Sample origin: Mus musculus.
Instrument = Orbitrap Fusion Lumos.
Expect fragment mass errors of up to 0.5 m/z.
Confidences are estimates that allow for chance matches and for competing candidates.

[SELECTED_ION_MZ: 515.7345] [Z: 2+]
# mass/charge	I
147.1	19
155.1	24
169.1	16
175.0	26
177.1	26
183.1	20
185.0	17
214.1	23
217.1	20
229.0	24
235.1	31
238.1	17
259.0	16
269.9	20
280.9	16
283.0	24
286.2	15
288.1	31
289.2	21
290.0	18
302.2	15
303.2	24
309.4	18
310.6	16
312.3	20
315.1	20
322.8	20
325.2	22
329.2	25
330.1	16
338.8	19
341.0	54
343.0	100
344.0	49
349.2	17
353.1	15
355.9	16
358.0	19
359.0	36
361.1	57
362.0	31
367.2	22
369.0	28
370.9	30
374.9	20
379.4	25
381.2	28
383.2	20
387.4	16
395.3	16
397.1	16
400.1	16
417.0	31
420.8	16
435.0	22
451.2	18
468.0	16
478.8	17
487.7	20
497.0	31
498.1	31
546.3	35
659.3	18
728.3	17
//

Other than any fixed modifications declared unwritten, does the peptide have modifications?
Yes. Modification entry: phosphorylation on S3.

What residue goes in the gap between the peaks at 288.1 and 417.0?
The match is glutamate (E): gap 128.9, residue mass 129.0.

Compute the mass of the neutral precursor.
M = (m/z − 1.00728) × 2 = 1029.454 Da.

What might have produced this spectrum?
GFS(+79.97)LEELR
Certainty: firm, 99%

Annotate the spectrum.
546.3 is y4+, 288.1 is y2+, 417.0 is y3+, 175.0 is y1+, 177.1 is a2+, 659.3 is y5+, 728.3 is y6-H3PO4+